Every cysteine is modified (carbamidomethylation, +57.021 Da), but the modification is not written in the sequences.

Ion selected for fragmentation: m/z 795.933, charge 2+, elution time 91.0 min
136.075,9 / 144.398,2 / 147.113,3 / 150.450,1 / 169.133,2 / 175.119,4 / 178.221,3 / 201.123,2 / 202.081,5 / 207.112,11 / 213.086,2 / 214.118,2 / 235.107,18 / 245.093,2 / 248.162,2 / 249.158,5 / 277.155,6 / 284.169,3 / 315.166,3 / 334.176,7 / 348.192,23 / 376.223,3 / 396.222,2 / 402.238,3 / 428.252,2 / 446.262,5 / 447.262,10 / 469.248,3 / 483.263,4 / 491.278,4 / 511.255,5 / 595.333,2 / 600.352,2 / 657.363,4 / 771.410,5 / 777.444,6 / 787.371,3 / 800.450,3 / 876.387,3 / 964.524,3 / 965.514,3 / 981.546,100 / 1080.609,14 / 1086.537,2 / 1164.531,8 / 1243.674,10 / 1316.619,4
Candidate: AYLYVPLNGSQPIR, 0.99
Mods: none; Explained intensity: 70%; Source protein: Protein FAM221A (FAM221A, A4D161); Location: 110-123; Protein's organism: Homo sapiens; Residues whose order the peaks leave open: A1-Y2, P6-L7, S10-I13
Peak labels: {"imm. Y": 136.075, "y_1+": 175.119, "a_2+": 207.112, "b_2+": 235.107, "internal YL-CO": 249.158, "internal YL": 277.155, "b_3+": 348.192, "internal LYV": 376.223, "a_4+": 483.263, "y_9++": 491.278, "b_4+": 511.255, "y_5+": 600.352, "y_6+": 657.363, "y_7+": 771.410, "y_9-NH3+": 964.524, "y_9+": 981.546, "y_10+": 1080.609, "y_11+": 1243.674}

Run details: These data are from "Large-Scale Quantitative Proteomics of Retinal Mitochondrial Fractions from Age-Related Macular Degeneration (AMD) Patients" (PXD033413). Sample: Homo sapiens. Digestion of the proteins employed trypsin. Instrument | Orbitrap Fusion Lumos.